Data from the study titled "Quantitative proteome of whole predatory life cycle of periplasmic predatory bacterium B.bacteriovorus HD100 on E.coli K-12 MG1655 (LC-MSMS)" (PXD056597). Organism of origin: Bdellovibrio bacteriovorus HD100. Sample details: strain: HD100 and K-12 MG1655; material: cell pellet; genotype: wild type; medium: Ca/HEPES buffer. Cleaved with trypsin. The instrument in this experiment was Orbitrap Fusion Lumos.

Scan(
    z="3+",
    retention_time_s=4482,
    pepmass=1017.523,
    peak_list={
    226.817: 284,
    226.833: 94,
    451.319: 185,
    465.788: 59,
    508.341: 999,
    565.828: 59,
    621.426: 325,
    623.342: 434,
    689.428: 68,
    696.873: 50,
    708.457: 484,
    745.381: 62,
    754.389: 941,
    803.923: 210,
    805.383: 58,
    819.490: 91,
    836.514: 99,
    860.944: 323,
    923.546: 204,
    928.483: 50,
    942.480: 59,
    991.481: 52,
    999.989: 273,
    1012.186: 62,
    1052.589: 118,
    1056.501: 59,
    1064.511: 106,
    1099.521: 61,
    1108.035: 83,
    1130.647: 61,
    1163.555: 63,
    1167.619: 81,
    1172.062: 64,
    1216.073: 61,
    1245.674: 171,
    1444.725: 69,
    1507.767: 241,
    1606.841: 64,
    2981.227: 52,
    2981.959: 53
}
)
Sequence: (tmtpro)-LRDQLAEDFDVNYDESQSIGK(tmtpro) (secure, 99%)
PTMs: a TMTpro tag on the N-terminus and a TMTpro tag on K21 | Molecular formula: C120[13C]14H210N30[15N]4O46 | Theoretical neutral mass: 3049.5490 Da | Backbone bonds with an ion: 16 of 20 | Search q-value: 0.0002 | Protein: Glycine--tRNA ligase (glyQS, Q6MNT9) | Position in protein: 369-389 | Taxon: Bdellovibrio bacteriovorus
Annotation: y1 = 451.319, y2 = 508.341, y3 = 621.426, y4 = 708.457, y5 = 836.514, y6 = 923.546, y7 = 1052.589, y8 = 1167.619, y10 = 1444.725, b3 = 689.428, b5^2 = 465.788, b7 = 1130.647, b7^2 = 565.828, b8 = 1245.674, b8^2 = 623.342, b9^2 = 696.873, b10 = 1507.767, b10^2 = 754.389, b11 = 1606.841, b11^2 = 803.923, b12^2 = 860.944, b13^2 = 942.480, b14^2 = 999.989, b15^2 = 1064.511, b16^2 = 1108.035, b17^2 = 1172.062, y5-NH3 = 819.490, b10-H2O^2 = 745.381, b14-NH3^2 = 991.481, b16-NH3^2 = 1099.521